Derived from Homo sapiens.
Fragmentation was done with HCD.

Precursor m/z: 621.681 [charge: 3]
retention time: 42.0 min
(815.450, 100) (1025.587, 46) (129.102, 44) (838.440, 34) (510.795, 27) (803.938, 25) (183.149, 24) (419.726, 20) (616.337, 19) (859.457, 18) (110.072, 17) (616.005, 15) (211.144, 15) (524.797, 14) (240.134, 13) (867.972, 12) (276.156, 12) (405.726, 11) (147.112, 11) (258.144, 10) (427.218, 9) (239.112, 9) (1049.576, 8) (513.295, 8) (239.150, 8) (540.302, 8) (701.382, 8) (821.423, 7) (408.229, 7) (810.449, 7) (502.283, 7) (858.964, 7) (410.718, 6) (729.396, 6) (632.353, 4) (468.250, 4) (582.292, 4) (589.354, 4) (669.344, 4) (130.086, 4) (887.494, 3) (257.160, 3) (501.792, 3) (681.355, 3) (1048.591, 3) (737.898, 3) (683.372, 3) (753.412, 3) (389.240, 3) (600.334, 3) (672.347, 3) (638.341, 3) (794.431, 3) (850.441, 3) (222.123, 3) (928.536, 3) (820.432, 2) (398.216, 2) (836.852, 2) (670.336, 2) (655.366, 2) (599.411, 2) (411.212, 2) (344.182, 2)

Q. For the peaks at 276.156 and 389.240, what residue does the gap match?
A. The match is leucine or isoleucine (L/I): gap 113.084, residue mass 113.084.

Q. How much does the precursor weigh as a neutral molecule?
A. 1862.021 Da, calculated as (m/z − 1.00728) × 3.

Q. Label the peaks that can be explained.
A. imm H at 110.072, y1-H2O at 129.102, y1-NH3 at 130.086, y1 at 147.112, int PI-CO at 183.149, int PI at 211.144, int TH at 239.112, b2-H2O at 239.150, b2-NH3 at 240.134, b2 at 257.160, y2-H2O at 258.144, y2 at 276.156, int TIE at 344.182, y3 at 389.240, y7^2+ at 408.229, b7-H2O^2+ at 410.718, b7-NH3^2+ at 411.212, b7^2+ at 419.726, int IPES at 427.218, b8^2+ at 468.250, y9^2+ at 513.295, b9^2+ at 524.797, int PESLI at 540.302, y5 at 589.354, b5 at 600.334, p-NH3^3+ at 616.005, p-NH3^3+ isotope at 616.337, y11^2+ at 632.353, int PESLIE at 669.344, b12-H2O^2+ at 672.347, b12^2+ at 681.355, b6-H2O at 683.372, b6 at 701.382, b13^2+ at 737.898, y13^2+ at 753.412, b14^2+ at 794.431, y14^2+ at 803.938, a7 at 810.449, y7 at 815.450, b7-H2O at 820.432, b7-NH3 at 821.423, b7 at 838.440, b15-NH3^2+ at 850.441, b15^2+ at 858.964, y15-NH3^2+ at 859.457, y15^2+ at 867.972, y8 at 928.536, y9 at 1025.587

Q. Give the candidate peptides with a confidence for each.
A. KQTIETHPIPESLIEK (high)

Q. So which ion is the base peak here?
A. The ion y7 gives the peak at m/z 815.450; it corresponds to the last 7 residues (PESLIEK), charge 1+.

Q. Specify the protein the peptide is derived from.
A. RNA 5'-monophosphate methyltransferase (BCDIN3D, Q7Z5W3), residues 265 to 280.

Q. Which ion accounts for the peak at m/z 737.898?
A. What appears at m/z 737.898 is b13^2+, namely the first 13 residues (KQTIETHPIPESL), charge 2+.

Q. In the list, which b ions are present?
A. b2, b5, b6, b7, b8, b9, b12, b13, b14 and b15.